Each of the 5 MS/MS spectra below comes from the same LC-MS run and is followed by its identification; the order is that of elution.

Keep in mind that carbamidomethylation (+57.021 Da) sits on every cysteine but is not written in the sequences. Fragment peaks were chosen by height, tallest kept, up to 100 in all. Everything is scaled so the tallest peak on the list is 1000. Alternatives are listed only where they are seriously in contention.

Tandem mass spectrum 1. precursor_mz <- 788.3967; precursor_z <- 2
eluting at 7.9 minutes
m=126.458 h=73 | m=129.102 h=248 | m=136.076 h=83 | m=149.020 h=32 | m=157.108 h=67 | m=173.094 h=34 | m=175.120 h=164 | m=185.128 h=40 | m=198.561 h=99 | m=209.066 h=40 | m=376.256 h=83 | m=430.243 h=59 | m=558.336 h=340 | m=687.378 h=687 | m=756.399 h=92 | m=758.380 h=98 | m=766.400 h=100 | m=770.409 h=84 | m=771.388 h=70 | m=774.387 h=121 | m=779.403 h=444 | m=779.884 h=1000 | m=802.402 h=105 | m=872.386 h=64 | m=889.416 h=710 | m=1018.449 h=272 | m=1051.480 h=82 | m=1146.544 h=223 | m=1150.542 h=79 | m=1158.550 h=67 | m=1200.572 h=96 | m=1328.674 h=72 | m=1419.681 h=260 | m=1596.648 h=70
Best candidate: RFGGVAGEDEKGPTR
Confidence: strong, 90%
Could also be: -
Modifications: none; Chemical formula: C66H106N22O23; Protein match: Uncharacterized protein (SMACR_05937, A0A8S8ZE80); Position in protein: 98-112
Fragment annotation:
175.120: y1
430.243: y4
558.336: y5
687.378: y6
802.402: y7
1419.681: y14
774.387: b8
889.416: b9
1018.449: b10
1146.544: b11
157.108: y1-18
872.386: b9-17
779.884: parent-17(2+)

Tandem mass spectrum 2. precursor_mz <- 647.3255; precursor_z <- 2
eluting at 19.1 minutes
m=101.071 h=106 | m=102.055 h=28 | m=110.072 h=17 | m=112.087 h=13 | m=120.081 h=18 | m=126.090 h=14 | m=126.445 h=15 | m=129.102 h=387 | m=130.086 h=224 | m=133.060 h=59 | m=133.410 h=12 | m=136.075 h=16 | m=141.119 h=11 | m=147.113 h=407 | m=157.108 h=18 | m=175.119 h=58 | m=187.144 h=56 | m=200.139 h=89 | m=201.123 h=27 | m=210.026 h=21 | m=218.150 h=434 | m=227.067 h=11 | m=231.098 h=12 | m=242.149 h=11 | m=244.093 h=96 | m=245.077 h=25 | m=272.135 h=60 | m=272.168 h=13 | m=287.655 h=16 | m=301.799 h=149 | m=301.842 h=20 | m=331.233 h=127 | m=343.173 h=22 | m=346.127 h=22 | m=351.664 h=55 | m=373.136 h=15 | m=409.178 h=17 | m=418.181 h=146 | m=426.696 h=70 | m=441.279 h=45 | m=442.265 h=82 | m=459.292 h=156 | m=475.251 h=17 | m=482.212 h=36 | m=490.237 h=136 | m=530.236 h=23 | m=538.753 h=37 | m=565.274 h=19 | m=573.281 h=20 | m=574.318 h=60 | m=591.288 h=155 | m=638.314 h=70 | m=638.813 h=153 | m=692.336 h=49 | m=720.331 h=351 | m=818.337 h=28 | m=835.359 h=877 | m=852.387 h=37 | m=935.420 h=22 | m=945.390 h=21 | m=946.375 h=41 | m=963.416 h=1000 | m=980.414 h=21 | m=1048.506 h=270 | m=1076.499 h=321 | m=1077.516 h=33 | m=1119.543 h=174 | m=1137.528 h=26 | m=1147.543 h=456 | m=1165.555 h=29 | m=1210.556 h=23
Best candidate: RDAFTEDQLAK
Confidence: very strong, 99%
Could also be: -
Modifications: none; Chemical formula: C55H88N16O20; Protein match: DUF7924 domain-containing protein (SMACR_08776, A0A8S8ZJN9); Position in protein: 291-301
Fragment annotation:
147.113: y1
218.150: y2
331.233: y3
459.292: y4
574.318: y5
272.135: b2
343.173: b3
490.237: b4
591.288: b5
720.331: b6
835.359: b7
418.181: b7(2+)
963.416: b8
482.212: b8(2+)
1076.499: b9
538.753: b9(2+)
1147.543: b10
129.102: y1-18
130.086: y1-17
200.139: y2-18
201.123: y2-17
441.279: y4-18
442.265: y4-17
573.281: b5-18
351.664: b6-18(2+)
818.337: b7-17
409.178: b7-18(2+)
530.236: b9-17(2+)
692.336: a6
935.420: a8
1048.506: a9
1119.543: a10
638.314: parent-18(2+)
638.813: parent-17(2+)
227.067: int ED-18
231.098: int TE
242.149: int QL
244.093: int DQ
245.077: int ED
373.136: int EDQ
101.071: Q immonium
102.055: E immonium
112.087: R-17 immonium
120.081: F immonium

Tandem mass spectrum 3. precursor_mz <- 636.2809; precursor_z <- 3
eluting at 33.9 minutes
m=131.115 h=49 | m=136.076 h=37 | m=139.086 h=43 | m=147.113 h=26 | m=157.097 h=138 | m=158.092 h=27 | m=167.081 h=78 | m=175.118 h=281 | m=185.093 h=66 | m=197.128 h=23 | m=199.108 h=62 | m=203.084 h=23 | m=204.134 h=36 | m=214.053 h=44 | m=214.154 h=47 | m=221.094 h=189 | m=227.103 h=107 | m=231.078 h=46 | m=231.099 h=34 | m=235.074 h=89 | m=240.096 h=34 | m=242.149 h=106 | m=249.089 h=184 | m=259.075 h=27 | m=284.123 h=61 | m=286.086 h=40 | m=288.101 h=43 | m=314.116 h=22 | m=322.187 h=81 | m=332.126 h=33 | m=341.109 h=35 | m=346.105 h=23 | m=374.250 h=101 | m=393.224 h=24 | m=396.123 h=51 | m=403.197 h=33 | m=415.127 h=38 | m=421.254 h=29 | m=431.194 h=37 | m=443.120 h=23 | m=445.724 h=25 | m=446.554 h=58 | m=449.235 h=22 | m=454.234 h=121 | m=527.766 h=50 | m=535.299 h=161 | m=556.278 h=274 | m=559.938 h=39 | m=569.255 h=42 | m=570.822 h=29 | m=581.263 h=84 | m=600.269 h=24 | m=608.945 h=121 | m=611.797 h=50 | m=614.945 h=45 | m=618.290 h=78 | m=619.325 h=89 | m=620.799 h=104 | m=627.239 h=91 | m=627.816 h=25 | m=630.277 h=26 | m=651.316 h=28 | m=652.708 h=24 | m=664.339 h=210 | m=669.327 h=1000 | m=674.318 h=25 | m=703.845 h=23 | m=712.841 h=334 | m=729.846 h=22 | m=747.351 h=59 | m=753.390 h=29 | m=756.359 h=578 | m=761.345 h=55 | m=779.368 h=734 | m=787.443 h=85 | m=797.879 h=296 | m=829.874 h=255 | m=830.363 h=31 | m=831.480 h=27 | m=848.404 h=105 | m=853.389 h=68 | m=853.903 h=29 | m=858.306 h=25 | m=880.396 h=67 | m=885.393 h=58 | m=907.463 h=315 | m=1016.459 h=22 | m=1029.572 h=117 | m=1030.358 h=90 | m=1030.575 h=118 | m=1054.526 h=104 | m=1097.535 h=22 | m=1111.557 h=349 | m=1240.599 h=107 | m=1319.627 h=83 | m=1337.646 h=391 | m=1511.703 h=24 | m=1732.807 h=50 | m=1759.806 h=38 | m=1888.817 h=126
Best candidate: M[Oxidation]TM[Oxidation]SSPEGFKDENVFR
Confidence: very strong, 99%
Could also be: -
Modifications: oxidation on M1 and oxidation on M3; Chemical formula: C80H123N21O29S2; Protein match: glucokinase (SMACR_01265, A0A8S8ZXR2); Position in protein: 336-351
Fragment annotation:
175.118: y1
322.187: y2
421.254: y3
535.299: y4
664.339: y5
779.368: y6
907.463: y7
454.234: y7(2+)
1054.526: y8
527.766: y8(2+)
1111.557: y9
556.278: y9(2+)
1240.599: y10
620.799: y10(2+)
1337.646: y11
669.327: y11(2+)
712.841: y12(2+)
1511.703: y13
756.359: y13(2+)
829.874: y14(2+)
1759.806: y15
880.396: y15(2+)
249.089: b2
396.123: b3
158.092: y1-17
445.724: y7-17(2+)
611.797: y10-18(2+)
1319.627: y11-18
703.845: y12-18(2+)
747.351: y13-18(2+)
797.879: y14-64(2+)
848.404: y15-64(2+)
185.093: b2-64
231.078: b2-18
332.126: b3-64
221.094: a2
614.945: parent-64(3+)
630.277: parent-18(3+)
199.108: int PE-28
227.103: int PE
235.074: int M[Oxidation]S
284.123: int PEG
431.194: int PEGF

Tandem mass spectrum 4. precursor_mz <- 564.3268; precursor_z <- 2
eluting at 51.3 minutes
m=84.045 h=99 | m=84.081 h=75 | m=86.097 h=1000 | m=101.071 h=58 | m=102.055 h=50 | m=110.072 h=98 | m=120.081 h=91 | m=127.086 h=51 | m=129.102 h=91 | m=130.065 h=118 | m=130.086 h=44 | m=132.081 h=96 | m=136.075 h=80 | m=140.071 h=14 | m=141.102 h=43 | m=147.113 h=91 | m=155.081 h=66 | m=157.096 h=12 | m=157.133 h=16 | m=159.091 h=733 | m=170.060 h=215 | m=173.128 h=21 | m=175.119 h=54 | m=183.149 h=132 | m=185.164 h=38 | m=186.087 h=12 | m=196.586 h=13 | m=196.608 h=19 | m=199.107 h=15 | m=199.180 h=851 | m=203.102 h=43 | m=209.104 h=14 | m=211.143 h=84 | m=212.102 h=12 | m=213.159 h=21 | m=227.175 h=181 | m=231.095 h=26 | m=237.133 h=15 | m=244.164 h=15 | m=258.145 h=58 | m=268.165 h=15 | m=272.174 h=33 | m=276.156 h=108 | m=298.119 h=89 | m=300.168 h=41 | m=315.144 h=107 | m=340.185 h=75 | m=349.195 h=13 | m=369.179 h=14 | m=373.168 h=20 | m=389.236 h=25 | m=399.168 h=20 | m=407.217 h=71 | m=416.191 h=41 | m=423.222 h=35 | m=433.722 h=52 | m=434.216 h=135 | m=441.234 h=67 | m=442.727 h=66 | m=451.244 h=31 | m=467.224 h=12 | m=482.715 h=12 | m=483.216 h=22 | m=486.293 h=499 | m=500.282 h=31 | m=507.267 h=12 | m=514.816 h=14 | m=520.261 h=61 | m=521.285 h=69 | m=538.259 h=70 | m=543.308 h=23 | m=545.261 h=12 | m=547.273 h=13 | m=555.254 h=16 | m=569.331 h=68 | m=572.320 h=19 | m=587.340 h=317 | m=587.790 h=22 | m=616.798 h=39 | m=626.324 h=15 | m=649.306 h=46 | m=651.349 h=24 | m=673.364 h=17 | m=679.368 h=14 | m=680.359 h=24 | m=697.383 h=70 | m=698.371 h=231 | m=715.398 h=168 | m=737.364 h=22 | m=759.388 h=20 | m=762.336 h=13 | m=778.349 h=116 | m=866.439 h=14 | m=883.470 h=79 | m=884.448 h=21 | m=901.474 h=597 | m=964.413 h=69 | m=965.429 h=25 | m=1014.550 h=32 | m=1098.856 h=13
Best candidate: LIWQTPIEK
Confidence: very strong, 99%
Could also be: -
Modifications: none; Chemical formula: C54H86N12O14; Protein match: Glycoside hydrolase 131 catalytic N-terminal domain-containing protein (SMACR_05957, A0A8S8ZUL4); Position in protein: 193-201
Fragment annotation:
147.113: y1
276.156: y2
389.236: y3
486.293: y4
587.340: y5
715.398: y6
901.474: y7
451.244: y7(2+)
1014.550: y8
227.175: b2
129.102: y1-18
130.086: y1-17
258.145: y2-18
569.331: y5-18
697.383: y6-18
698.371: y6-17
349.195: y6-18(2+)
883.470: y7-18
884.448: y7-17
442.727: y7-17(2+)
199.180: a2
183.149: int PI-28
199.107: int TP
211.143: int PI
272.174: int IW-28
300.168: int IW
315.144: int WQ
340.185: int PIE
416.191: int WQT
441.234: int TPIE
84.045: E-18 immonium
84.081: K-17 immonium
86.097: L/I immonium
101.071: Q immonium
102.055: E immonium
159.091: W immonium
Probably mixed in: TEVHALGQWGPLWEEGCRK, charge 4, m/z 564.03; its peaks: b4 467.224, b5 538.259, y5 649.306, b6 651.349, y6 778.349

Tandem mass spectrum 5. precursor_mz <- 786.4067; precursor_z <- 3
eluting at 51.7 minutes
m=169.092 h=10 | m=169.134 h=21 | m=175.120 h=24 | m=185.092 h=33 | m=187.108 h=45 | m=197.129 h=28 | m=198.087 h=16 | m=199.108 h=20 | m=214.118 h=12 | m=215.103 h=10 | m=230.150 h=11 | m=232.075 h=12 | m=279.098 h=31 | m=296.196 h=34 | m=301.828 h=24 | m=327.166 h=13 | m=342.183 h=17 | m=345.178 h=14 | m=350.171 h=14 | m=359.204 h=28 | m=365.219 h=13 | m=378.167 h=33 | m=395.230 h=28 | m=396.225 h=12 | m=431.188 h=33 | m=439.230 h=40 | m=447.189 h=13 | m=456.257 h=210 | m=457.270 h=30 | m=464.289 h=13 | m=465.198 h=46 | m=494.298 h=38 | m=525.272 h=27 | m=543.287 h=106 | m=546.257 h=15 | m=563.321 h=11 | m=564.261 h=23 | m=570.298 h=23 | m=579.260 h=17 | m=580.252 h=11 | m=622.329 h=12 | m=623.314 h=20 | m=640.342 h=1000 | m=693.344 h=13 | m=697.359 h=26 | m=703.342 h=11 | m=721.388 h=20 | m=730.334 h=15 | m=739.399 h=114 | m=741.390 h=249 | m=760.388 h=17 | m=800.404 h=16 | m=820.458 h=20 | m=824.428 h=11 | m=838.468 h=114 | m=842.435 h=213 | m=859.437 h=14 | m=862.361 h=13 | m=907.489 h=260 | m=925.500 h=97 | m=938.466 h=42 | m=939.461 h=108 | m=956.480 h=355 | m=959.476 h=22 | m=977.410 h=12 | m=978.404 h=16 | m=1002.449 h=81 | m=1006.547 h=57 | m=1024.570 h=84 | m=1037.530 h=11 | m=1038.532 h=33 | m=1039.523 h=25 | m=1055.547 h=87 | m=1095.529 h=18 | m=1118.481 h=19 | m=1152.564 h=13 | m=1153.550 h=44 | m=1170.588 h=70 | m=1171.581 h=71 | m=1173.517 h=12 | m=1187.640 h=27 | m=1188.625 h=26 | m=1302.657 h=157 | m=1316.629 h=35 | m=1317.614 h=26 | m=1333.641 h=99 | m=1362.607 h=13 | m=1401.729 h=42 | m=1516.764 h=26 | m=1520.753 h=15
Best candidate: DTKPTPVVSVYDVNTTPSPPSR
Confidence: very strong, 99%
Could also be: -
Modifications: none; Chemical formula: C103H165N27O36; Protein match: Uncharacterized protein (SMACR_09302, A0A8S8ZU92); Position in protein: 578-599
Fragment annotation:
175.120: y1
359.204: y3
456.257: y4
741.390: y7
842.435: y8
956.480: y9
1055.547: y10
1170.588: y11
1333.641: y12
345.178: b3
739.399: b7
838.468: b8
925.500: b9
1024.570: b10
1187.640: b11
1302.657: b12
1401.729: b13
859.437: b16(2+)
439.230: y4-17
824.428: y8-18
938.466: y9-18
939.461: y9-17
1038.532: y10-17
1152.564: y11-18
1153.550: y11-17
327.166: b3-18
525.272: b5-18
721.388: b7-18
820.458: b8-18
907.489: b9-18
800.404: b15-17(2+)
1039.523: b20-18(2+)
169.134: int PV-28
185.092: int PS
187.108: int VS
197.129: int PV
199.108: int PT
214.118: int VN
215.103: int DV
230.150: int TK
279.098: int YD
296.196: int PVV
350.171: int SVY
378.167: int VYD
395.230: int PTPV
465.198: int SVYD
494.298: int PTPVV
1171.581: y11 iso1

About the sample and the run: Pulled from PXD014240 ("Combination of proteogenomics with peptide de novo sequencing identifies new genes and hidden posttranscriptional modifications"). Species of origin: Sordaria macrospora. Sample details: strain: R19027 (wild type); genotype: wild type; genome: PRJNA391581; material: mycelium; time: 7 days; medium: BMM liquid medium; method: trypsin digestion, pH 8. enzyme=trypsin.